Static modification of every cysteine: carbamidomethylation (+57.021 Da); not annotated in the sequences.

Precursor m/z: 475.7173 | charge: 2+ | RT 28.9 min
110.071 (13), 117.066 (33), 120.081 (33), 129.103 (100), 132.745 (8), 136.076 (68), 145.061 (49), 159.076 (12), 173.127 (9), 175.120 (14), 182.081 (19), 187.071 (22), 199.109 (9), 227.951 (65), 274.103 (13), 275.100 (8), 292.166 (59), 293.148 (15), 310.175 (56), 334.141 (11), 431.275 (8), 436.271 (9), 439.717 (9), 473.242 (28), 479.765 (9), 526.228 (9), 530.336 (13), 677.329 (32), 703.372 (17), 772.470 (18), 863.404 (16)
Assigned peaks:
- 182.081: y1 +Y
- 310.175: y2 +K
- 473.242: y3 +Y
- 677.329: y5 +GF
- 145.061: b2 +SG
- 274.103: b3 +E
- 292.166: y2-H2O
- 293.148: y2-NH3
- 117.066: a2
- 159.076: internal GE-CO
- 187.071: internal GE
- 334.141: internal EGF
- 120.081: imm. F
- 136.076: imm. Y
Matches:
- SGEGFYKY | secure
Theoretical neutral mass: 949.4181 Da
Error: +2.0 ppm
Intensity explained: 57%
Cleavages seen: 5 of 7
Precursor neutral mass: 949.420 Da
Termini: one end was not made by the enzyme

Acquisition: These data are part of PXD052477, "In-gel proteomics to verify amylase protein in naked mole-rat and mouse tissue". Organisms in this study: Mus musculus and Heterocephalus glaber. Conditions of this sample: extract: in-gel tryptic digest. The proteins were cleaved with trypsin. Instrument: Orbitrap Exploris 480, HCD.